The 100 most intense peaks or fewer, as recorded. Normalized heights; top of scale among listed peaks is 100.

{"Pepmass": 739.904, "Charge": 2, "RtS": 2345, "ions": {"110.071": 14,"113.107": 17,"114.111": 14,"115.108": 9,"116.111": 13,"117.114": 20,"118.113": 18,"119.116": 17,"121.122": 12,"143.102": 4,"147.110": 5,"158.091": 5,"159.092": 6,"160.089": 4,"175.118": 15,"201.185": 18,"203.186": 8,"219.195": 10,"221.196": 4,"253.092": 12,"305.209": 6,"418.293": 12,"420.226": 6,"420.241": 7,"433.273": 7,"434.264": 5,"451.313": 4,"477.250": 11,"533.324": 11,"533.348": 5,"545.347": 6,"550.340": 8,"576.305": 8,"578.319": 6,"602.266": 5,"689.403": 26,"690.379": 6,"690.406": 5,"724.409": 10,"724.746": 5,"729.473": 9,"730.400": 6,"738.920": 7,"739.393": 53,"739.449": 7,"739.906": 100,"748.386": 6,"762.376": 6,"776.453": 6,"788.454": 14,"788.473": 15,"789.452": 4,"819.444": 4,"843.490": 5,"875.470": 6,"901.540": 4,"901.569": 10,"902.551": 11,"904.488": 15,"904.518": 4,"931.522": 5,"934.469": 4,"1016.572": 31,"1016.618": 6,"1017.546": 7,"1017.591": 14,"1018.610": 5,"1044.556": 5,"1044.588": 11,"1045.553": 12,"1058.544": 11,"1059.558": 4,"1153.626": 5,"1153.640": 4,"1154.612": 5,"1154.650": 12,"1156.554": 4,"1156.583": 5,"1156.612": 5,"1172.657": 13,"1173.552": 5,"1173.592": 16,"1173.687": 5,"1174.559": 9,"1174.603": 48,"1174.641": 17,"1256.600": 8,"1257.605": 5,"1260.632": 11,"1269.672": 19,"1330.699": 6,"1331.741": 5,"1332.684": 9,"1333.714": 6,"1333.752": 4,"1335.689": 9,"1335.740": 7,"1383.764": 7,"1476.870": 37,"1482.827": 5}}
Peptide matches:
- [iTRAQ8plex]-EGLLLWC[Carbamidomethyl]QR | 0.90
Formula: C59[13C]7H107N18[15N]O17S
Calculated monoisotopic mass: 1477.8018 Da
Share of listed intensity explained: 17%
Backbone bonds with an ion: 5 of 8
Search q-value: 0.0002
Order not fixed by the main ion series: G2-L3, L5-W6, C7-Q8
Peak labels:
113.11,reporter
114.11,reporter
115.11,reporter
116.11,reporter
117.11,reporter
118.11,reporter
119.12,reporter
121.12,reporter
158.09,y1-NH3
159.09,imm(W)
175.12,y1
434.26,b1
762.38,y5
875.47,y6
1016.62,b6
1045.55,y8

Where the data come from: The sample material stems from Mus musculus. Experimental condition: material: cultured fibroblast cells; time: 24 h treatment; medium: DMEM with 10% fetal bovine serum; mixed in run: normal NIH-3T3 and Ras-transformed NIH-3T3 cells treated with vehicle (DMSO), geldanamycin, PU-H71 or pochoxime A. The proteins had been digested by trypsin. Acquired on TripleTOF 5600.